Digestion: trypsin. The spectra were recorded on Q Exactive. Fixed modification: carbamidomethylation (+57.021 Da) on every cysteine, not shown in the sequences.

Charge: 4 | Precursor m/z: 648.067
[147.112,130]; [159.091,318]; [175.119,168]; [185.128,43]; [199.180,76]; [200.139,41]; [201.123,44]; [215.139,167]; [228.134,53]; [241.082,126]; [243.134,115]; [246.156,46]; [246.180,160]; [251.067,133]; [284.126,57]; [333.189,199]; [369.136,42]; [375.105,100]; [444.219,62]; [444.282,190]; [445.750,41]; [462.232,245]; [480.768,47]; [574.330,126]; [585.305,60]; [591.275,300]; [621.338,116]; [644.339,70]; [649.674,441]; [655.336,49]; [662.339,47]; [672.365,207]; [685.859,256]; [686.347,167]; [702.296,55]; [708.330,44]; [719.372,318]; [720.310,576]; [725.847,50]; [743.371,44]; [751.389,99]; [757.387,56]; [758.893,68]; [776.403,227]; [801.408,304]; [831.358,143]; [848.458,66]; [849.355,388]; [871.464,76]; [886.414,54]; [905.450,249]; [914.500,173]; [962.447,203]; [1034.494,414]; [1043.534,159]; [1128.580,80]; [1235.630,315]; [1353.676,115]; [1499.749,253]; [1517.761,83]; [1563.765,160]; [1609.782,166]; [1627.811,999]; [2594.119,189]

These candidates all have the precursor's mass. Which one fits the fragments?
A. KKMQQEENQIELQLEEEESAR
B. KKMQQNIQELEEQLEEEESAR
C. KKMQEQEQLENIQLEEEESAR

Choice B (KKMQQNIQELEEQLEEEESAR). How many b and y ions does each candidate match? 10 for A, 13 for B and 10 for C.

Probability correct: 99%
Peak assignments:
175.119 y1
200.139 NI-CO internal
215.139 EL-CO internal
228.134 NI internal
243.134 EL internal
246.156 y2
333.189 y3
444.219 y4-H2O
462.232 y4
591.275 y5
621.338 b10^2
685.859 b11^2
702.296 y6-H2O
720.310 y6
831.358 y7-H2O
849.355 y7
962.447 y8
1128.580 b9
1353.676 b11-NH3
1499.749 b12
1609.782 b13-H2O
1627.811 b13